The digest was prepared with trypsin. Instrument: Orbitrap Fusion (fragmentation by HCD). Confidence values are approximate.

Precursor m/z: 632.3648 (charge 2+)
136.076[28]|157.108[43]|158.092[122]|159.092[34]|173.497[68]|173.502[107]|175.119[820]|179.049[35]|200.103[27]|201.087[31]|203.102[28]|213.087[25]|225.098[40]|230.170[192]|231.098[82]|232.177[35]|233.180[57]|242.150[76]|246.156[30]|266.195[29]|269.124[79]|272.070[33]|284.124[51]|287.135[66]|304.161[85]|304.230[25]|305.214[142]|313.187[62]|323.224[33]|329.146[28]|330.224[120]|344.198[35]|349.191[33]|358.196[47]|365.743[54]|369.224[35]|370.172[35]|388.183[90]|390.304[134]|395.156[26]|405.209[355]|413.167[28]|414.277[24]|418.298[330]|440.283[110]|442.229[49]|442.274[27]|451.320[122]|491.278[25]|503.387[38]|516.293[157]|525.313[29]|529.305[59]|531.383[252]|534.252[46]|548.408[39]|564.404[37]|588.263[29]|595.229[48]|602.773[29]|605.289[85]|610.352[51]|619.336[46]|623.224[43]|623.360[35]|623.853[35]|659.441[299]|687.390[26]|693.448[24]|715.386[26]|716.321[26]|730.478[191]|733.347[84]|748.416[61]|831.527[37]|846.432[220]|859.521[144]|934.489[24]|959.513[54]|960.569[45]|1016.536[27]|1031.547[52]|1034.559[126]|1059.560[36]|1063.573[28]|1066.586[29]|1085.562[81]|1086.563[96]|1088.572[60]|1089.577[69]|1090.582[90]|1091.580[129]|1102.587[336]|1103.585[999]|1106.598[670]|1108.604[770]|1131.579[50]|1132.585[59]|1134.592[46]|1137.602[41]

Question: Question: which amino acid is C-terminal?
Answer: Arginine [R].

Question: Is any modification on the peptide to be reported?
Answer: Yes. Modification list: a TMTpro tag on the N-terminus.

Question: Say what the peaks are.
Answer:
- y1-H2O, 157.11
- y1-NH3, 158.09
- y1, 175.12
- y2-NH3, 287.14
- y2, 304.16
- whole tag, 305.21
- int LQA, 313.19
- int QAE, 329.15
- y3-NH3, 388.18
- a1, 390.30
- y3, 405.21
- b1, 418.30
- int LQAE, 442.23
- a2, 503.39
- b2, 531.38
- y4, 534.25
- y5-NH3, 588.26
- y5, 605.29
- precursor-H2O 2+, 623.36
- precursor-NH3 2+, 623.85
- b3, 659.44
- y6-NH3, 716.32
- b4, 730.48
- y6, 733.35
- a5, 831.53
- y7, 846.43
- b5, 859.52
- b6, 960.57

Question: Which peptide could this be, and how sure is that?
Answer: [+304.2071]-LLQAETER (confidence 0.99)

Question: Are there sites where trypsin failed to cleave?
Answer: No missed sites.

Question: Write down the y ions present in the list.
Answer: y1, y2, y3, y4, y5, y6 and y7.

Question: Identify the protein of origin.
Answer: Disks large-associated protein 4 (Dlgap4, P97839), residues 810 to 817.